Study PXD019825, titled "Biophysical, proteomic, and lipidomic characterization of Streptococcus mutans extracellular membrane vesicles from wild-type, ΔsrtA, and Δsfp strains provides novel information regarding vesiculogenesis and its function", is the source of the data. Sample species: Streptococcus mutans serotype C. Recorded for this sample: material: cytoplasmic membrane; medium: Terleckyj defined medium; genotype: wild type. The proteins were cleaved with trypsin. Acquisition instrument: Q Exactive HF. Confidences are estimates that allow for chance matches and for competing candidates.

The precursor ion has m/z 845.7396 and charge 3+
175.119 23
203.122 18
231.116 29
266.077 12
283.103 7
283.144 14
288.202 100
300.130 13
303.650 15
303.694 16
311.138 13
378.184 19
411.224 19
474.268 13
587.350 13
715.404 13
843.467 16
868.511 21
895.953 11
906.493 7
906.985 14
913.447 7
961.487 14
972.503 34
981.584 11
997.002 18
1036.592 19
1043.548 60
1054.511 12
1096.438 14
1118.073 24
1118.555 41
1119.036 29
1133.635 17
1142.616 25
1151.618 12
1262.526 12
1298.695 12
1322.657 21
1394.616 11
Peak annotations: 175.119 (y1 +R), 288.202 (y2 +L), 474.268 (y4 +AD), 587.350 (y5 +L), 715.404 (y6 +Q), 843.467 (y7 +Q), 972.503 (y8 +E), 1043.548 (y9 +A), 1142.616 (y10 +V), 895.953 (y16^2), 961.487 (y17^2 +M), 997.002 (y18^2 +A), 1054.511 (y19^2 +D), 1118.555 (y21^2 +GA), 300.130 (b3 +NGQ), 1096.438 (b11), 283.103 (b3-NH3)
Putative peptide: NGQGADAMLESPSLVAEQQLADLR, carrying a sodium ion in place of a proton (+21.982 Da) at an undetermined site, good
Protein: Aspartate--tRNA(Asp/Asn) ligase (aspS, A0AAX1K2V3) | Protein's organism: Streptococcus mutans | Observed mass: 2534.197 Da